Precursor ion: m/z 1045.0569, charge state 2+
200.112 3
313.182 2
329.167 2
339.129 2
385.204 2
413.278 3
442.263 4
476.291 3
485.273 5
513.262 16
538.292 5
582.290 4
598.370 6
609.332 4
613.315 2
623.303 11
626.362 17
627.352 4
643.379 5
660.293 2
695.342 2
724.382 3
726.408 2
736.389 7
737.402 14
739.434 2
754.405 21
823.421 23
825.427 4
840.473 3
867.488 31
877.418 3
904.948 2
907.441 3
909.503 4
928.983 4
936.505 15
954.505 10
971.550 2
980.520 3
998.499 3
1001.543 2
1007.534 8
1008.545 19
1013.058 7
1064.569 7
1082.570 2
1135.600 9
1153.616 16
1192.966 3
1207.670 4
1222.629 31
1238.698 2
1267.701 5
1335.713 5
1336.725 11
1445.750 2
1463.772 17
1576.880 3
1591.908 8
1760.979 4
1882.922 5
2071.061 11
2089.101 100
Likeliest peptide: REVQLLQESDRHPNVLR (strong)
Modifications: none | Chemical formula: C88H149N31O28 | Monoisotopic mass: 2088.1188 Da | Precursor mass error: -9.4 ppm | Explained intensity: 22% | Source protein: Serine/threonine-protein kinase/endoribonuclease IRE2 (ERN2, Q76MJ5) | Precursor neutral mass: 2088.099 Da | Residues whose order the peaks leave open: R1-Q4, E8-H12, P13-R17
Matched peaks: 598.37 y5 | 1222.63 y10 | 1463.77 y12 | 1576.88 y13 | 626.36 b5 | 739.43 b6 | 867.49 b7 | 538.29 y9-H2O(2+) | 1445.75 y12-H2O | 609.33 b5-NH3

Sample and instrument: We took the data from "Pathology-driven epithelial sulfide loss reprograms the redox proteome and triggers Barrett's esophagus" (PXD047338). The sample derives from Homo sapiens. Recorded for this sample: material: esophageal biopsy. Enzymatic digestion was performed using trypsin. Instrument: timsTOF Pro 2.